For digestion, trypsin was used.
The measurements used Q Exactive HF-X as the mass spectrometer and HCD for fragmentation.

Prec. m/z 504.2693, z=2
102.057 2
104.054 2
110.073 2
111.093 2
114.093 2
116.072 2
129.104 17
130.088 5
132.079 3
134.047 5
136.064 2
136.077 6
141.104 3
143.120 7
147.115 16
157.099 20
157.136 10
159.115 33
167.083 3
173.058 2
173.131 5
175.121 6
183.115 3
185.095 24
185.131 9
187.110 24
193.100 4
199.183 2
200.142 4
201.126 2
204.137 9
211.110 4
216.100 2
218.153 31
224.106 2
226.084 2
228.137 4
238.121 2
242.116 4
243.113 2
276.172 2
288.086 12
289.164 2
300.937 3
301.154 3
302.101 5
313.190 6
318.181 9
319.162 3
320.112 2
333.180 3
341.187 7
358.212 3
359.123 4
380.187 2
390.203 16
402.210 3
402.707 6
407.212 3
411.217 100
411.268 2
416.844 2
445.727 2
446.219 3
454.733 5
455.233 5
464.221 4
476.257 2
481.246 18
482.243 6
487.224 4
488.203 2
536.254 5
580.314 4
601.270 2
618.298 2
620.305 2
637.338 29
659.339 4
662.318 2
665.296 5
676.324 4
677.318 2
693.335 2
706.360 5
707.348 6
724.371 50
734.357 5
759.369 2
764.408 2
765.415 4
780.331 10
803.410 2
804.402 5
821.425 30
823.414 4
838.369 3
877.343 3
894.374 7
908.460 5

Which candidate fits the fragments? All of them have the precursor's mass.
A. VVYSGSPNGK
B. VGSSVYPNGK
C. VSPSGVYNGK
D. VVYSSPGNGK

C. Matched b and y ions per candidate: 6 for A, 8 for B, 13 for C and 6 for D.

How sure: 99%
Fragment assignments: y1-H2O at 129.104; y1-NH3 at 130.088; immonium Y at 136.077; y1 at 147.115; internal-GV at 157.099; a2 at 159.115; internal-SP-H2O at 167.083; internal-SP at 185.095; b2 at 187.110; y2 at 204.137; internal-PSG-H2O at 224.106; internal-PSG at 242.116; y3-NH3 at 301.154; y3 at 318.181; internal-PSGV at 341.187; y8-H2O++ at 402.210; y8-NH3++ at 402.707; y8++ at 411.217; y9-H2O++ at 445.727; y9-NH3++ at 446.219; y9++ at 454.733; y9++ iso1 at 455.233; y4-NH3 at 464.221; y4 at 481.246; y5 at 580.314; internal-PSGVYN at 618.298; y6 at 637.338; y7-H2O at 706.360; y7-NH3 at 707.348; y7 at 724.371; y8-H2O at 803.410; b8 at 804.402; y8 at 821.425; y9 at 908.460
Looks chimeric with: LNDEEMTR/2 at m/z 504.23, with y1 at 175.121; b2 at 228.137; y2 at 276.172; y3 at 407.212; y4 at 536.254; y5 at 665.296; y6 at 780.331; y7 at 894.374